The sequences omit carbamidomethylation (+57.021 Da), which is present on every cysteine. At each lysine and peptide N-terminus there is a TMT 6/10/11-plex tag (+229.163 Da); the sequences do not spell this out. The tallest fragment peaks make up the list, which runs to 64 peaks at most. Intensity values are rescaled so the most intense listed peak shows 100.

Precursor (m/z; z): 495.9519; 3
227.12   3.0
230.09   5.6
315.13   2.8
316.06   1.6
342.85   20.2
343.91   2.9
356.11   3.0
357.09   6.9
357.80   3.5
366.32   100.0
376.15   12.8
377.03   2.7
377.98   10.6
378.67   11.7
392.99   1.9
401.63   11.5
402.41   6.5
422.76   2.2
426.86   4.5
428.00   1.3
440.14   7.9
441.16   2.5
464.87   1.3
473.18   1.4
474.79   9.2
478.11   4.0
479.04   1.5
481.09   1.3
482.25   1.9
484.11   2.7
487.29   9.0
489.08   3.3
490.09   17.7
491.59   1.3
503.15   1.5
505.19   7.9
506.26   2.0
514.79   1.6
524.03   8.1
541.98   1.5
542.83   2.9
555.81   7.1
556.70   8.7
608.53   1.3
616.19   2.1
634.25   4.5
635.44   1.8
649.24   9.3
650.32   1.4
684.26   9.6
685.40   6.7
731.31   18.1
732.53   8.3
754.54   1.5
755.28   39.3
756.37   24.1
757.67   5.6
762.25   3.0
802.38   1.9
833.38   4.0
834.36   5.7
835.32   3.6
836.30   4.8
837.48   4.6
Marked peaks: b4++ = 342.85, y4++ = 366.32, y1 = 376.15, y1 isotope = 377.03, b5++ = 378.67, y5++ = 401.63, b2 = 440.14, b2 isotope = 441.16, y2-H2O = 487.29, precursor-H2O+++ = 490.09, y2 = 505.19, y2 isotope = 506.26, y7++ = 524.03, b8++ = 555.81, y3-H2O = 616.19, y3 = 634.25, y3 isotope = 635.44, b4 = 684.26, y4 = 731.31, b5 = 755.28, b5 isotope = 756.37, y5 = 802.38, b6-H2O = 834.36, b6-H2O isotope = 835.32
Suggested sequence: PLPM(ox)APEEK
Certainty: fairly high
Could also be: PLP(ox)MAPEEK - very low
The site of the modification is ambiguous.
Theoretical neutral mass: 1484.8314 Da
Precursor error: +1.6 ppm
Explained intensity: 69%
Bonds covered: 6 of 8
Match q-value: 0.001
Observed mass: 1484.834 Da
Order not fixed by the main ion series: P1-L2, P3-M4

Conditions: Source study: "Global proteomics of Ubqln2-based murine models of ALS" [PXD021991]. The study's record names Homo sapiens and Mus musculus. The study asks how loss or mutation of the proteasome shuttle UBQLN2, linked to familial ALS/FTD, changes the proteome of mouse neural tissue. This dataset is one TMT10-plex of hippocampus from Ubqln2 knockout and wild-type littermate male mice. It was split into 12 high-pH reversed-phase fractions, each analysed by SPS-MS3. Experimental condition: material: hippocampus; tmt channels: Ubqln2 knockout and wild type littermates mixed; method: TMT10-plex SPS-MS3, Orbitrap Fusion; fraction: 7. Cleaved with trypsin. Fragmentation type: CID. MS2 resolution: low (0.5 m/z tolerance).